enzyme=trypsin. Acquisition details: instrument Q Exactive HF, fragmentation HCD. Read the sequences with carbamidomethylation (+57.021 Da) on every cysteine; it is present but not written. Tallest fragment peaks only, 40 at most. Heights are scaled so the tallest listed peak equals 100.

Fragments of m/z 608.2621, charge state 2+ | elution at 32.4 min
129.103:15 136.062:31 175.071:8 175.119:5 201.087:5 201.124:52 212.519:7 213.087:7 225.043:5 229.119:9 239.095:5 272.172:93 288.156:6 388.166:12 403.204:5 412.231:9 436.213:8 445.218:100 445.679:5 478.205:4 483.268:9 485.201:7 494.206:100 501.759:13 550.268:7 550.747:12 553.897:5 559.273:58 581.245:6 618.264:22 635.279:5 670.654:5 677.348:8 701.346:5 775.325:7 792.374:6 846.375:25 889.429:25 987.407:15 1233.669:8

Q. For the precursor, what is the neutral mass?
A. 1214.510 Da, obtained as 2 × (m/z − 1.00728).

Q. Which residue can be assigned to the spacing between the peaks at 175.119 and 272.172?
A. Difference 97.053, in line with proline (P) (residue mass 97.053).

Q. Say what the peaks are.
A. 175.119 is y(1), 201.124 is a(2), 213.087 is PD internal, 229.119 is b(2), 272.172 is y(2), 388.166 is y(7) 2+, 412.231 is y(4)-H3PO4, 445.218 is y(9)-H3PO4 2+, 445.679 is y(8) 2+, 478.205 is PDGHA internal, 483.268 is y(5)-H3PO4, 485.201 is y(9)-H2O 2+, 494.206 is y(9) 2+, 501.759 is y(10)-H3PO4 2+, 550.747 is y(10) 2+, 559.273 is precursor-H3PO4 2+, 581.245 is y(5), 635.279 is b(6), 677.348 is y(7)-H3PO4, 775.325 is y(7), 792.374 is y(8)-H3PO4, 846.375 is b(9)-H3PO4, 889.429 is y(9)-H3PO4, 987.407 is y(9)

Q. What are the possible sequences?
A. DLPDGHAAS[+79.9663]PR
Certainty: firm

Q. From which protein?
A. Calmodulin-regulated spectrin-associated protein 3 (CAMSAP3, Q9P1Y5), residues 326 to 336.